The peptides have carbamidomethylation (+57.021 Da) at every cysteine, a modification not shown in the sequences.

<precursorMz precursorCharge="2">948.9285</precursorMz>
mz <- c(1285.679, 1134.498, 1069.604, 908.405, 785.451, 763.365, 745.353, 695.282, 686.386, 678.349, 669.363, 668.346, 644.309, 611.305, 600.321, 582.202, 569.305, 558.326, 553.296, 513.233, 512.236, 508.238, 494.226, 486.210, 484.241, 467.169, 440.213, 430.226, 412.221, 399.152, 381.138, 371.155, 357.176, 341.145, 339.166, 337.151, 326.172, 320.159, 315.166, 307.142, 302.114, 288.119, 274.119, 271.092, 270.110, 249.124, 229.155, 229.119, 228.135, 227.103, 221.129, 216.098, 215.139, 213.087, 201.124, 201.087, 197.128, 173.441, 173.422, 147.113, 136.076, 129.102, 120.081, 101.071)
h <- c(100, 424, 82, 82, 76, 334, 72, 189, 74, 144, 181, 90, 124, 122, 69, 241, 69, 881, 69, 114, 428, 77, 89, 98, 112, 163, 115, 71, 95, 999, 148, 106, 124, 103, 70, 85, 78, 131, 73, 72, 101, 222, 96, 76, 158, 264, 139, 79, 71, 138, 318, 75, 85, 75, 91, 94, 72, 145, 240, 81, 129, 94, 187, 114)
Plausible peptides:
1. TFAESNLPENVLDCCK (very strong, 99%)
Modified residues: only the fixed ones
Precursor mass error: +1.6 ppm
Bonds covered: 9 of 15
Measured neutral mass: 1895.842 Da
Peak identities: 147.11 -> y(1), 307.14 -> y(2), 467.17 -> y(3), 582.20 -> y(4), 695.28 -> y(5), 908.41 -> y(7), 1134.50 -> y(9), 249.12 -> b(2), 320.16 -> b(3), 763.37 -> b(7), 129.10 -> y(1)-H2O, 745.35 -> b(7)-H2O, 221.13 -> a(2), 270.11 -> int. AES-H2O, 288.12 -> int. AES, 315.17 -> int. SNL, 341.15 -> int. PEN, 412.22 -> int. SNLP, 440.21 -> int. PENV, 553.30 -> int. PENVL, 120.08 -> imm(F)

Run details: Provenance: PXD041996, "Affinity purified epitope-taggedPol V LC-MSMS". Material from Arabidopsis thaliana was analysed. Experimental condition: strain: T87 cell line; material: cultured cells; genotype: stably expressing 3xFLAG-10xHis-NRPE1 and GFP; extract: anti-FLAG affinity purified Pol V complex; medium: JPL3 medium. Protein cleavage by trypsin. Recorded with HCD fragmentation (instrument: Q Exactive).